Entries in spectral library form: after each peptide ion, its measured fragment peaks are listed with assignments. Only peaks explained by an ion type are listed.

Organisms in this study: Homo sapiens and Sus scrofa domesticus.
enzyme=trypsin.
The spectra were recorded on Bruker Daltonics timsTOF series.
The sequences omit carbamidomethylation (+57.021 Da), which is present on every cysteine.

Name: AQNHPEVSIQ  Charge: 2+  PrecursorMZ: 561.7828
260.16	19	y2
347.19	7	y3
380.17	8	int(QNH)
423.20	32	b8-H2O++
432.21	25	b8++
451.21	34	b4
548.26	9	b5
558.27	7	y5-NH3
649.31	31	a6
672.36	10	y6
677.30	12	b6
776.37	48	b7
845.40	45	b8-H2O
863.40	100	b8
958.47	27	b9-H2O
976.48	64	b9
Chance of being right: 99%